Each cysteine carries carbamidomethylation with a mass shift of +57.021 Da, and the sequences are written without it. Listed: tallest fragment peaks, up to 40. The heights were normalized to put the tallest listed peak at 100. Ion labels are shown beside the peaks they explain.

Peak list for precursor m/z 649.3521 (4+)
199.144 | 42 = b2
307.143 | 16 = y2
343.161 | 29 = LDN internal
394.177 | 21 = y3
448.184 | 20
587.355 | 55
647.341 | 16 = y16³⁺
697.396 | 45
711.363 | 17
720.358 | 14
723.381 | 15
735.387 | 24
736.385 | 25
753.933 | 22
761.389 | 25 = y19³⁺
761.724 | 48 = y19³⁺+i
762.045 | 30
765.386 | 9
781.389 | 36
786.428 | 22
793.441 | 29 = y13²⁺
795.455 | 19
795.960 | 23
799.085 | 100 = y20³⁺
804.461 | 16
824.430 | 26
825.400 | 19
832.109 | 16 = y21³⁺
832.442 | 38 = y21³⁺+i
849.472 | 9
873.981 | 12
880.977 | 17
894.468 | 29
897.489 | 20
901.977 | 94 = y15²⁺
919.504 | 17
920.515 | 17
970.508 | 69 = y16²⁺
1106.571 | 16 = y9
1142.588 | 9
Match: VVLDNIHGCPLRIMINILQSCK with an M+1 precursor
Confidence: 0.90
Modified residues: only the fixed ones; Chemical formula: C112H193N33O31S3; Protein match: FAST kinase domain-containing protein 2, mitochondrial (FASTKD2, Q9NYY8); Neutral mass: 2593.379 Da (M+1 peak); Residues whose order the peaks leave open: D4-I6, G8-C9, P10-I13, M14-Q19, C21-K22

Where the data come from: Taxon: Homo sapiens. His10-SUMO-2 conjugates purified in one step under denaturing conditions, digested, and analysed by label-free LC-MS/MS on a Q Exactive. Recorded for this sample: strain: U2OS; treatment: hydroxyurea; time: 24 h; extract: His10-SUMO-2 conjugate purification (denaturing). Protease used: trypsin. Ions fragmented via HCD.